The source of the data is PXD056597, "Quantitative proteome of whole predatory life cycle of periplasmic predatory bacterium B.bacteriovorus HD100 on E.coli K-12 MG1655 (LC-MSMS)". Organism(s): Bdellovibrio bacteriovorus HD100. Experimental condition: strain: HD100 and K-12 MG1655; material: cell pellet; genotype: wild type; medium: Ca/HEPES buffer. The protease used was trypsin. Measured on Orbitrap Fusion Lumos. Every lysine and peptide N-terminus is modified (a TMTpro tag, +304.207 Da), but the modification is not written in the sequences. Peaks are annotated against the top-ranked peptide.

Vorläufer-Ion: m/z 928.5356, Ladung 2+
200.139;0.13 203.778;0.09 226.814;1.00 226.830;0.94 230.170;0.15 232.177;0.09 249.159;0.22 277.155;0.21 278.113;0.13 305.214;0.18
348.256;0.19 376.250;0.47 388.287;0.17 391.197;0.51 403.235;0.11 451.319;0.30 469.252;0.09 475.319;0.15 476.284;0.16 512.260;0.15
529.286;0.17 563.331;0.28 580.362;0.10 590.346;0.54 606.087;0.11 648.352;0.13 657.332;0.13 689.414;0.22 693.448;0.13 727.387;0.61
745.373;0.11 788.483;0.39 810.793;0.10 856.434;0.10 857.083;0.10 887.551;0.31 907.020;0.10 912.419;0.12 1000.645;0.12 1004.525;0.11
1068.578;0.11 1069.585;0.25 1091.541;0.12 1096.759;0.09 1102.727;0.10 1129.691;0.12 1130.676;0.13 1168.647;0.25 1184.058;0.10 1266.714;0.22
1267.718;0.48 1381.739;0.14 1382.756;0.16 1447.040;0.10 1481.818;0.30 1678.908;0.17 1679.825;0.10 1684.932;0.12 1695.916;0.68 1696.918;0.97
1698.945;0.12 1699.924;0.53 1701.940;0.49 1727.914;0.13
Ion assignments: 529.286 -> y4+, 727.387 -> y6+ +PT, 856.434 -> y7+ +E, 1068.578 -> y9+ +VL, 1266.714 -> y11+ +VV, 1381.739 -> y12+ +D, 376.250 -> b1+ +A, 475.319 -> b2+ +V, 590.346 -> b3+ +D, 689.414 -> b4+ +V, 788.483 -> b5+ +V, 887.551 -> b6+ +V, 1000.645 -> b7+ +L, 1129.691 -> b8+ +E, 512.260 -> y4-NH3+, 348.256 -> a1+, 305.214 -> tag ion
Hits:
  AVDVVVLEPTPAWR: 99%
Formula: C80[13C]7H139N19[15N]2O23
Calculated monoisotopic mass: 1855.0528 Da
Share of listed intensity explained: 27%
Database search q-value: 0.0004
Organism: Bdellovibrio bacteriovorus
Measured neutral mass: 1855.057 Da
Stretches of unproven order: P9-T10, P11-R14